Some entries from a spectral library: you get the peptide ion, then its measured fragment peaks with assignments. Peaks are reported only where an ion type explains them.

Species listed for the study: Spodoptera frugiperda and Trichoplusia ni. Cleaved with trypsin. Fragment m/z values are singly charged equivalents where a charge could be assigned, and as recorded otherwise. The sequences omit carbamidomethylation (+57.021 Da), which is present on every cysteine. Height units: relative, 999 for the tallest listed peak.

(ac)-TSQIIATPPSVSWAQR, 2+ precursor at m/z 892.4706
144.066 / 42 [b1]; 175.120 / 14 [y1]; 198.088 / 19 [SQ-H2O internal]; 213.087 / 26 [b2-H2O]; 216.098 / 121 [SQ internal]
329.182 / 15 [SQI internal]; 341.146 / 132 [b3-H2O]; 359.157 / 295 [b3]; 381.211 / 12 [PPSV internal]; 444.246 / 40 [a4]
454.231 / 17 [b4-H2O]; 472.241 / 323 [b4]; 585.325 / 101 [b5]; 647.327 / 32 [y5]; 656.363 / 31 [b6]
833.421 / 11 [y7]; 930.479 / 67 [y8]; 1009.522 / 18 [y9-H2O]; 1010.508 / 73 [y9-NH3]; 1027.533 / 999 [y9]
1128.581 / 292 [y10]; 1181.607 / 85 [y11-H2O]; 1199.619 / 351 [y11]; 1294.692 / 66 [y12-H2O]; 1312.702 / 288 [y12]
1425.782 / 36 [y13]
Confidence: 99%